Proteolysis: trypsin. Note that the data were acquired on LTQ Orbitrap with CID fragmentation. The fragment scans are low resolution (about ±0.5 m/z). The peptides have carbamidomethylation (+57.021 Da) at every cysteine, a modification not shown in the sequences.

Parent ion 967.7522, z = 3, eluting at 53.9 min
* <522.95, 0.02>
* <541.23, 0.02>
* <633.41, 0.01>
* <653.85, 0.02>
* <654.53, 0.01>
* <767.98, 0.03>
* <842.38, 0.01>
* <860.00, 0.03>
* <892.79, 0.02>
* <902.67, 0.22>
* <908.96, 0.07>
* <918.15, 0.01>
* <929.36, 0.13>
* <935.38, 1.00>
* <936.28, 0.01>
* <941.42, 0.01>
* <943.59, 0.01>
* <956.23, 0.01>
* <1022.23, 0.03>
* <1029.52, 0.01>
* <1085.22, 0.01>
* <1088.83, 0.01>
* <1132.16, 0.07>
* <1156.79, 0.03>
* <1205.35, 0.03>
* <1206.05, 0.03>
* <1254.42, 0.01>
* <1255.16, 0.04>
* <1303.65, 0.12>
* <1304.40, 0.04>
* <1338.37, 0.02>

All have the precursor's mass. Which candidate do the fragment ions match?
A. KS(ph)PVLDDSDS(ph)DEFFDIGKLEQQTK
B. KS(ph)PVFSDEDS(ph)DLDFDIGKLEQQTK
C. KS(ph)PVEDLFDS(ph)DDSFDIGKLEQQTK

B, peptide KS(ph)PVFSDEDS(ph)DLDFDIGKLEQQTK.

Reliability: highly likely, 95%
Peak labels:
b5-98 541.23
y13(2+) 767.98
y15-98(2+) 860.00
y15(2+) 908.96
b15(2+) 929.36
parent-98(3+) 935.38
y19(2+) 1132.16
y20-98(2+) 1156.79
y20(2+) 1205.35
y22(2+) 1303.65
y23-98(2+) 1338.37